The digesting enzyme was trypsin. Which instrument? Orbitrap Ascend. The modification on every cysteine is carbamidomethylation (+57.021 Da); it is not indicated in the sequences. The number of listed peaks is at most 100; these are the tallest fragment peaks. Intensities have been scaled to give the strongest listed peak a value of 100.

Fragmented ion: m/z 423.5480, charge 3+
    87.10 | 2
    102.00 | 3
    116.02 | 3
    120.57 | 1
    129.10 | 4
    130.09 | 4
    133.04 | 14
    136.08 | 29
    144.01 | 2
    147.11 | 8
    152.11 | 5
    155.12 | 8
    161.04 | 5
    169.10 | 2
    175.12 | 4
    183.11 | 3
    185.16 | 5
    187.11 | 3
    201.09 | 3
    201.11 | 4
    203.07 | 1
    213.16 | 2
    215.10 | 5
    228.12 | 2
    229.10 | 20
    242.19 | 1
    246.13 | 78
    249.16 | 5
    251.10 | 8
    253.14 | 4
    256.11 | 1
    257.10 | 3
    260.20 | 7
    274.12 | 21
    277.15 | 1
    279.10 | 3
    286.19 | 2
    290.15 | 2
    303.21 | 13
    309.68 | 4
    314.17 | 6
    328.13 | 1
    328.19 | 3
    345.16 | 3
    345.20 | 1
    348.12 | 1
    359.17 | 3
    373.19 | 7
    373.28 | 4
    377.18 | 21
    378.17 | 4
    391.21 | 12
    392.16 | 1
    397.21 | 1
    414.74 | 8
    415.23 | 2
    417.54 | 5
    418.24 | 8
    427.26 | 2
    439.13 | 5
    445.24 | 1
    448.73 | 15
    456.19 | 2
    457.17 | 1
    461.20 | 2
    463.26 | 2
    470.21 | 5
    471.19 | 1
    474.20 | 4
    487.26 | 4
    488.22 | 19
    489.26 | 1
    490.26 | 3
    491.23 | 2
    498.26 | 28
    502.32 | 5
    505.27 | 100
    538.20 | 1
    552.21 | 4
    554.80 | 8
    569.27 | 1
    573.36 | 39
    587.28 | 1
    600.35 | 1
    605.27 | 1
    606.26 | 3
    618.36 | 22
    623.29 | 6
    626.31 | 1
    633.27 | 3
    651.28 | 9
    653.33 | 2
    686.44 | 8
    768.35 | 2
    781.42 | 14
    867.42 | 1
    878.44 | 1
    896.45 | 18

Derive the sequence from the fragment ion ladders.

Neutral precursor mass: 1267.622 Da, from m/z 423.5480 at charge 3+.

y series (read from the C-terminus; start 19.018, water plus a proton):
y1 147.11: +128.09 = K
y2 303.21: +156.10 = R
y3 418.24: +115.03 = D
y4 505.27: +87.03 = S
y5 618.36: +113.09 = L/I
y6 781.42: +163.06 = Y
y7 896.45: +115.03 = D
From the final y ion to the full peptide (MH+): 372.18 = unidentified residues

b series, reading in from the N-terminus, initial value a proton (1.007):
b2 274.12: +273.11 = a gap that fits C(+57.02) + L/I, or S + W (order open)
b3 373.19: +99.07 = V
b4 488.22: +115.03 = D
b5 651.28: +163.06 = Y

Result: <gap 273.11>VDYLSDRK, incomplete where a mass is shown. Leu and Ile weigh the same, so both are written L.

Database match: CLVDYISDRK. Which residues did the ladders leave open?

273.11 Da is C[Carbamidomethyl]L, whose residues add up to 273.115.
Peptide mass: 1267.623 Da (calculated).

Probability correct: 99%
Fragment annotation: 505.27: y4, 246.13: a2, 136.08: Y immonium, 498.26: y8²⁺, 618.36: y5, 274.12: b2, 488.22: b4, 896.45: y7, 448.73: y7²⁺, 133.04: a1, 781.42: y6, 303.21: y2, 391.21: y6²⁺, 651.28: b5, 147.11: y1, 251.10: int. DY-CO, 418.24: y3, 554.80: y9²⁺, 373.19: b3, 623.29: a5, 417.54: precursor-H2O³⁺, 185.16: int. LV-CO, 249.16: int. YI-CO, 215.10: int. VD, 152.11: y2²⁺, 470.21: b4-H2O, 378.17: int. VDY, 253.14: y4²⁺, 130.09: y1-NH3, 487.26: y4-H2O, 129.10: y1-H2O, 309.68: y5²⁺, 633.27: b5-H2O, 279.10: int. DY, 187.11: int. VD-CO, 359.17: int. SDR, 328.19: int. LVD, 286.19: y2-NH3, 213.16: int. LV, 600.35: y5-H2O, 878.44: y7-H2O, 489.26: y8-H2O²⁺, 256.11: b2-H2O, 277.15: int. YI, 345.20: a3, 203.07: int. SD